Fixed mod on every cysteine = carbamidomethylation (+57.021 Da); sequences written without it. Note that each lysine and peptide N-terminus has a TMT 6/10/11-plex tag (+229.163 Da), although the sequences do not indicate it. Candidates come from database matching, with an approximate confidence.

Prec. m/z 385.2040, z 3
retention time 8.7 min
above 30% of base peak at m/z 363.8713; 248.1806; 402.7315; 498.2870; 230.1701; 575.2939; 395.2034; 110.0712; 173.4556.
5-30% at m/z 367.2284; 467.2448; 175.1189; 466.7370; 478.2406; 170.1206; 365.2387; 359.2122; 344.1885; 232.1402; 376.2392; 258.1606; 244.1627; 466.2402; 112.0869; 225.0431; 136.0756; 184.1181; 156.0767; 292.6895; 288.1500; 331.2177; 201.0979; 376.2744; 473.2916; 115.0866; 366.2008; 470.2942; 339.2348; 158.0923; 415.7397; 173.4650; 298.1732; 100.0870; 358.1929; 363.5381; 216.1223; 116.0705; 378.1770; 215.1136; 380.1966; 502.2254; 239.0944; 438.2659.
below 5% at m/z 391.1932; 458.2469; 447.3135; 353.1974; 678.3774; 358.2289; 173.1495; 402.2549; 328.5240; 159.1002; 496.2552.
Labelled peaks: 112.09: R-NH3 immonium | 136.08: Y immonium | 158.09: y1-NH3 | 175.12: y1 | 215.11: y2-NH3 | 230.17: tag ion | 232.14: y2 | 258.16: b2++ | 298.17: b3-NH3++ | 331.22: a1 | 359.21: b1 | 363.87: p-CH4SO+++ | 378.18: y3-NH3 | 395.20: y3 | 478.24: y4-CH4SO | 498.29: b2-NH3 | 575.29: y5-CH4SO
Proposed sequence: ERPM[+15.9949]YGR
P(correct): 98%
PTMs: oxidation on M4 | Molecular formula: C46[13C]4H81N14[15N]O14S | Intensity explained: 41% | Backbone bonds with an ion: 5 of 6 | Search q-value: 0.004

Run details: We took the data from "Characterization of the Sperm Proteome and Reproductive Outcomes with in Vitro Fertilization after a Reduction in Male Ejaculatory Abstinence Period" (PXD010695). The sample is from Homo sapiens. Sample details: material: sperm from semen; clinical group: normal. The sample was digested using trypsin. Run on Orbitrap Fusion, fragmented with HCD.